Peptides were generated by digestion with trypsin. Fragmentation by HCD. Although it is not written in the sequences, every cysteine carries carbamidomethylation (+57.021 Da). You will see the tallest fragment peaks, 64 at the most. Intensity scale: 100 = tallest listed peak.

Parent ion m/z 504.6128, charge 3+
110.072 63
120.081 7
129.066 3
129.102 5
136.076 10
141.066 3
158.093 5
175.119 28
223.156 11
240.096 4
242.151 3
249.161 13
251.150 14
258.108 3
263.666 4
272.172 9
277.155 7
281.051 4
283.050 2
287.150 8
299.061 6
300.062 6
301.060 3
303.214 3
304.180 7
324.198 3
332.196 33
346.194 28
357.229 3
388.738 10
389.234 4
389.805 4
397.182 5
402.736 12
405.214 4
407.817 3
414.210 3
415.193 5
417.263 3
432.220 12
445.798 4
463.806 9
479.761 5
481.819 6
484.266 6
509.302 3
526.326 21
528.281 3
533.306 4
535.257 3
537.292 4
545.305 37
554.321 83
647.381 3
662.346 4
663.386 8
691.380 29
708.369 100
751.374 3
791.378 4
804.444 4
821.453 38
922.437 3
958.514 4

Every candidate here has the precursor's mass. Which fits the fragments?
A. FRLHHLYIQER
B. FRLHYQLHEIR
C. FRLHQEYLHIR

The answer is A.

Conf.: near certain
Fragment ions:
708.369 y5
554.321 b4
110.072 Imm-H
821.453 y6
545.305 y4
691.380 b5
346.194 b5++
175.119 y1
526.326 a4
251.150 int LH
249.161 int LY-CO
402.736 b6++
432.220 y3
223.156 int LH-CO
136.076 Imm-Y
663.386 a5
287.150 b2-NH3
120.081 Imm-F
304.180 b2
277.155 int LY
484.266 b7++
415.193 y3-NH3
158.093 y1-NH3
479.761 y7++
537.292 b4-NH3
958.514 y7
405.214 int YIQ
240.096 int QE-H2O
258.108 int QE
417.263 b3
414.210 y3-H2O
242.151 int IQ
528.281 y4-NH3